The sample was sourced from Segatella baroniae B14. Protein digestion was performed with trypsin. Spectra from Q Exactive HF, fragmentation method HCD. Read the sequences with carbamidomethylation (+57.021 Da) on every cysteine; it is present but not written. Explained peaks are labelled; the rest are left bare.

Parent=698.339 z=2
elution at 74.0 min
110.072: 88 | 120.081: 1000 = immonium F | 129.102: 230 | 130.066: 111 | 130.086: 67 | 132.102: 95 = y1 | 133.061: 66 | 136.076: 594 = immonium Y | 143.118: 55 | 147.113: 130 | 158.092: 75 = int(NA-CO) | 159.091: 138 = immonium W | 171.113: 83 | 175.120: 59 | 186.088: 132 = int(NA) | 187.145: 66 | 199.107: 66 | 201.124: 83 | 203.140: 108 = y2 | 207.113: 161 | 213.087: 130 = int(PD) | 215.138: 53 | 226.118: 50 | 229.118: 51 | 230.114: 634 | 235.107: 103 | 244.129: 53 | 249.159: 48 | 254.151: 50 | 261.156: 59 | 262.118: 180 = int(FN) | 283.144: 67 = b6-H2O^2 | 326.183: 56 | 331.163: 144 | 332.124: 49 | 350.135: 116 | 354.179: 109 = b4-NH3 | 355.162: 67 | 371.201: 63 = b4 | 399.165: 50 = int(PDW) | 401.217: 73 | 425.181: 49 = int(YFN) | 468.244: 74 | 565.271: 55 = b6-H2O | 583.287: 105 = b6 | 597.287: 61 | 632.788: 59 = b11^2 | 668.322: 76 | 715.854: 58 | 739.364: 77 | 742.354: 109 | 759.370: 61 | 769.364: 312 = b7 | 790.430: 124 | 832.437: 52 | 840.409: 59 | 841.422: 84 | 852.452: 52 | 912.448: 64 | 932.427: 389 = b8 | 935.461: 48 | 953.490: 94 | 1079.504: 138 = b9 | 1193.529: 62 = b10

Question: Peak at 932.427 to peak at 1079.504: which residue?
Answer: Gap 147.077: phenylalanine (F), residue mass 147.068.

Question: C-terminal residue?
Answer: The residue is leucine or isoleucine (L/I).

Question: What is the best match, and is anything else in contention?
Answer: KAGNPDWYFNAL
Conf.: near certain

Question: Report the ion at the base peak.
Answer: The ion immonium F gives the peak at m/z 120.081; it corresponds to the immonium ion of phenylalanine.